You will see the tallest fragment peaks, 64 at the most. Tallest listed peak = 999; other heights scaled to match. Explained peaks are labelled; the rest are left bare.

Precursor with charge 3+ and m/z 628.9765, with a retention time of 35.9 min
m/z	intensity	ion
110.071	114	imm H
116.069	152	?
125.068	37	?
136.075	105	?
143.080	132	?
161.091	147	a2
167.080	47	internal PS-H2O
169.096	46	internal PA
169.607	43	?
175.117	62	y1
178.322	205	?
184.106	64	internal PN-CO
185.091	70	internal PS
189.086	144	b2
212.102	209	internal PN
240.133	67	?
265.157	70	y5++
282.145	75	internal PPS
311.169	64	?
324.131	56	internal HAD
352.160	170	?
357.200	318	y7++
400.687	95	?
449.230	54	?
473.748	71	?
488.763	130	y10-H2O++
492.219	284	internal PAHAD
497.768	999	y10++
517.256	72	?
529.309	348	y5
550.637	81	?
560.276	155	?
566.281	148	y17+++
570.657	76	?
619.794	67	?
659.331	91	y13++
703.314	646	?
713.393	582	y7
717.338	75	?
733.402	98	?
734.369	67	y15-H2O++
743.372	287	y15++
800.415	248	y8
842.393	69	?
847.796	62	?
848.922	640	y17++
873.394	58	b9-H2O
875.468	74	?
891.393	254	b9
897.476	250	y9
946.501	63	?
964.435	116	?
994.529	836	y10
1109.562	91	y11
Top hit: STPNPAHADPPSPSPGSLR
Assignment confidence: confident, 99%
Other candidates: none close
Modified residues: none; Molecular formula: C80H125N25O28; Theoretical neutral mass: 1883.9126 Da; Precursor error: -2.6 ppm; Backbone bonds with an ion: 10 of 18; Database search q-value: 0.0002; Measured neutral mass: 1883.908 Da

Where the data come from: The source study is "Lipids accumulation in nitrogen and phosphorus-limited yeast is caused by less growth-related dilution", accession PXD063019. The study's record names Yarrowia lipolytica and Rhodotorula toruloides. Recorded for this sample: strain: IFO0880; material: cells; method: label-free data-dependent acquisition, Orbitrap Fusion Lumos. Proteolysis was carried out with trypsin. Peptides were fragmented with HCD.